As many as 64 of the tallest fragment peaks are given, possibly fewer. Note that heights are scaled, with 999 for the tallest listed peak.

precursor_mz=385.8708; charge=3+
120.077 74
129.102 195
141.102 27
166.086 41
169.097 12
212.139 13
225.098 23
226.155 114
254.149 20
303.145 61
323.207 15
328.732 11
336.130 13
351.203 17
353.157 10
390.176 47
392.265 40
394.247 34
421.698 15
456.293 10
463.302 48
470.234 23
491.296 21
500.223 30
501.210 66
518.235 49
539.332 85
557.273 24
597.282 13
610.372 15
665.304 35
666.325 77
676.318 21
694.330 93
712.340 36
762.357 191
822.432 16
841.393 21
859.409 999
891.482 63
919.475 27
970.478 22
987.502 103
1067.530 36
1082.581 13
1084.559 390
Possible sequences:
* APKPPFQSHF 0.99
Modifications: none
Molecular formula: C56H78N14O13
Theoretical neutral mass: 1154.5873 Da
Matched intensity: 77%
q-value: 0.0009
Protein match: DNA polymerase alpha catalytic subunit (POLA1, P09884)
Protein positions: 574-583
Neutral mass: 1154.591 Da
Assignments:
166.09  y1+
303.15  y2+
390.18  y3+
518.24  y4+
665.30  y5+
762.36  y6+
859.41  y7+
987.50  y8+
1084.56  y9+
169.10  b2+
394.25  b4+
491.30  b5+
500.22  y4-H2O+
501.21  y4-NH3+
841.39  y7-H2O+
421.70  y7-NH3++
970.48  y8-NH3+
1067.53  y9-NH3+
141.10  a2+
463.30  a5+
225.10  int. SH
226.16  int. PK
323.21  int. PKP
353.16  int. QSH
557.27  int. PPFQS
597.28  int. PFQSH
694.33  int. PPFQSH

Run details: Source species: Homo sapiens. Sample conditions: strain: C1R.B*07:02; material: B-lymphoblastoid cells; genotype: transfected with HLA-B*07:02; treatment: uninfected; extract: HLA class I peptides immunopurified with W6/32 antibody; fraction: pool 6. Protease digestion: not performed. What were the spectra measured on? Q Exactive.